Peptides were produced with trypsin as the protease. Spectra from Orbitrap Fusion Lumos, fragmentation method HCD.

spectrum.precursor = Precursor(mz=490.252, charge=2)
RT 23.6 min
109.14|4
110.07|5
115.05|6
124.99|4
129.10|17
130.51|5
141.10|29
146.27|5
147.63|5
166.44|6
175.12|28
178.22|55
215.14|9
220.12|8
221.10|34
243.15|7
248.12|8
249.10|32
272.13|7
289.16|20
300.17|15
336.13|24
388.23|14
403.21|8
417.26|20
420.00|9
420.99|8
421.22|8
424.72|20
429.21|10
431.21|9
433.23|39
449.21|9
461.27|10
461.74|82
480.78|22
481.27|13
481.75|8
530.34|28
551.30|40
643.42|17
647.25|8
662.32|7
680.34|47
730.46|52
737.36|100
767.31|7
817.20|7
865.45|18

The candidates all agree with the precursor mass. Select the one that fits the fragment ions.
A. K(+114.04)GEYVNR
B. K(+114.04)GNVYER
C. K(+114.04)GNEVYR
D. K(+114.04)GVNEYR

K(+114.04)GEYVNR, candidate A.

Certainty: 99%
Assigned peaks: 175.12 = y1; 289.16 = y2; 388.23 = y3; 551.30 = y4; 680.34 = y5; 737.36 = y6; 300.17 = b2; 429.21 = b3; 272.13 = y2-17; 662.32 = y5-18; 449.21 = internal-GEYV